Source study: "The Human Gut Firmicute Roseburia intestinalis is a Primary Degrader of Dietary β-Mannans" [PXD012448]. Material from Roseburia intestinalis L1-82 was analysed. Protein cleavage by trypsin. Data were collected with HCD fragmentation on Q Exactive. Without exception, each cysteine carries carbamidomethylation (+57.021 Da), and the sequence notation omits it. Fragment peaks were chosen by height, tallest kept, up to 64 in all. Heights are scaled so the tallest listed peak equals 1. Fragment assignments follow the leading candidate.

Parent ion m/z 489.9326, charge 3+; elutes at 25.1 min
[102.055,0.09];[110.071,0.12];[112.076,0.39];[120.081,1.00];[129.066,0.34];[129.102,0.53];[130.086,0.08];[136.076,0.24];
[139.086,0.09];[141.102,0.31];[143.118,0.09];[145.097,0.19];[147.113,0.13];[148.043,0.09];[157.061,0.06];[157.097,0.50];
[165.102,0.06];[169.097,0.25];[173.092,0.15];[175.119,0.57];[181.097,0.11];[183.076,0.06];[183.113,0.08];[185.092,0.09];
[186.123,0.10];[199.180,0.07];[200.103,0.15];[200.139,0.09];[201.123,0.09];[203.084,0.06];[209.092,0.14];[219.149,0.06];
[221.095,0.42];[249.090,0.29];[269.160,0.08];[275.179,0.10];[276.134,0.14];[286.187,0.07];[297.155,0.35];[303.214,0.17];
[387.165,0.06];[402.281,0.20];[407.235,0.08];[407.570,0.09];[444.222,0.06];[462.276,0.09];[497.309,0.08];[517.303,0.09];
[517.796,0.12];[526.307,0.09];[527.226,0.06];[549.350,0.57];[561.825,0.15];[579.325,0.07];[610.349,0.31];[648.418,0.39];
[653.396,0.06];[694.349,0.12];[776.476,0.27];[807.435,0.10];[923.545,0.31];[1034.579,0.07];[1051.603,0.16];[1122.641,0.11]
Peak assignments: 120.081 immonium F; 175.119 y1; 549.350 y4; 221.095 a2; 648.418 y5; 297.155 internal PAQ; 610.349 y10²⁺; 923.545 y7; 141.102 internal PA-CO; 249.090 b2; 776.476 y6; 169.097 internal PA; 402.281 y3; 303.214 y2; 1051.603 y8; 561.825 y9²⁺; 200.103 internal AQ; 276.134 internal QF; 517.796 y8-NH3²⁺; 1122.641 y9; 275.179 y4²⁺; 526.307 y8²⁺; 407.570 y10³⁺ isotope; 462.276 y7²⁺; 185.092 b2-CH4SO; 407.235 y10³⁺; 286.187 y2-NH3; 1034.579 y8-NH3; 444.222 internal PAQF; 527.226 b5-H2O
Top candidate: M(ox)TPAQFQVFVKR
P(correct): 99%
Calculated monoisotopic mass: 1466.7704 Da; Precursor mass error: +3.8 ppm; Explained intensity: 60%; Bond coverage: 10 of 11; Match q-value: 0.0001; From protein: SseB protein N-terminal domain-containing protein (RIL182_03426, C7G8I3); Location: 146-157; Order taken from the database: M1-T2